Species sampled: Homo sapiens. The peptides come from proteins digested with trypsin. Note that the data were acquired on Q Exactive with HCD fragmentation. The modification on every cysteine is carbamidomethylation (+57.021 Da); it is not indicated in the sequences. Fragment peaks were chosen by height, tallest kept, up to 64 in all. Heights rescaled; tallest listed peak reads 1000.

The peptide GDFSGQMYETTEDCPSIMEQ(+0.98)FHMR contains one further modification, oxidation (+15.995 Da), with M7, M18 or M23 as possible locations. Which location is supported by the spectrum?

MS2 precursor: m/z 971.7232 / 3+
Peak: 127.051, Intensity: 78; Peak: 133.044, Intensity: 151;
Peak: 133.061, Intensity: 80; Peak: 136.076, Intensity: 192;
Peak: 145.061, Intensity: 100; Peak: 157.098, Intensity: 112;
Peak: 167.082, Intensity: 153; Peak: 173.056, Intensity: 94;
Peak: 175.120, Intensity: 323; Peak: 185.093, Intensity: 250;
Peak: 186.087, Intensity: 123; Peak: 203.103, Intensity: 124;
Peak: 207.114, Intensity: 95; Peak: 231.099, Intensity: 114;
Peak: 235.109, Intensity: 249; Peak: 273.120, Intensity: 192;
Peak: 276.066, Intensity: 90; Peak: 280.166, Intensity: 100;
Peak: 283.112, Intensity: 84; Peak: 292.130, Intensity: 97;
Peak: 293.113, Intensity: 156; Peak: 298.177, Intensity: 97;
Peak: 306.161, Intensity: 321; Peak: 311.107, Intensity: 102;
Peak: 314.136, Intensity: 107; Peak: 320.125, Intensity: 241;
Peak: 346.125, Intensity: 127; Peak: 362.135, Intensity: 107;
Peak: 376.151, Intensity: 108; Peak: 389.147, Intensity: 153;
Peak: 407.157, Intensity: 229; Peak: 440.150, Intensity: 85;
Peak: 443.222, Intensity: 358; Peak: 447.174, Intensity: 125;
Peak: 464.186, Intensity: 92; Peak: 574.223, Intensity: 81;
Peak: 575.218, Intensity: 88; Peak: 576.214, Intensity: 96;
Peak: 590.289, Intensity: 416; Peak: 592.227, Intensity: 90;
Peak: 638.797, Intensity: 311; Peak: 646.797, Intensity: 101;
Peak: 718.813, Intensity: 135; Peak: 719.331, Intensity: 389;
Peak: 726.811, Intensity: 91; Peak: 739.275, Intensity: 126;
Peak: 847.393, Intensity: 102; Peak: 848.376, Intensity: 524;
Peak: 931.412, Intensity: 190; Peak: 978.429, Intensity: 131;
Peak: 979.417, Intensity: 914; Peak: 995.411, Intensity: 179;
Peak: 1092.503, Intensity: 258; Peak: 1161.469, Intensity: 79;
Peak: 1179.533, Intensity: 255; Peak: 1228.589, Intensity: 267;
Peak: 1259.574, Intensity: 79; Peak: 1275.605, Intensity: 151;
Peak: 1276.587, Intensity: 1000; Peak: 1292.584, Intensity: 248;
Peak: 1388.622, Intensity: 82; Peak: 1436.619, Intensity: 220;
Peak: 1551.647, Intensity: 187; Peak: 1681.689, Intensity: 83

GDFSGQM(+15.99)YETTEDCPSIMEQ(+0.98)FHMR, modified at M7. y10^2 at 638.797, y7 at 979.417 and y10 at 1276.587 can be explained by M7 but not by M18. The ions y6 at 848.376, y7 at 979.417 and y10 at 1276.587 fit M7 and not M23.

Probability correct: 0.99
Fragment matches: 175.120 (y1), 306.161 (y2), 443.222 (y3), 590.289 (y4), 719.331 (y5), 848.376 (y6), 979.417 (y7), 1092.503 (y8), 1179.533 (y9), 1276.587 (y10), 638.797 (y10^2), 1436.619 (y11), 718.813 (y11^2), 1551.647 (y12), 1161.469 (y18^2), 173.056 (b2), 320.125 (b3), 407.157 (b4), 739.275 (b7), 389.147 (b4-H2O), 574.223 (b6-H2O), 575.218 (b6-NH3), 145.061 (a2), 292.130 (a3), 157.098 (int PS-CO), 167.082 (int PS-H2O), 185.093 (int PS), 186.087 (int GQ), 203.103 (int TT), 207.114 (int FS-CO), 231.099 (int ET), 235.109 (int FS), 273.120 (int SGQ), 276.066 (int DC), 280.166 (int PSI-H2O), 283.112 (int M(+15.99)Y-CO), 293.113 (int YE), 298.177 (int PSI), 311.107 (int M(+15.99)Y), 346.125 (int TED), 440.150 (int M(+15.99)YE), 447.174 (int TTED), 133.044 (imm(C(cam))), 136.076 (imm(Y))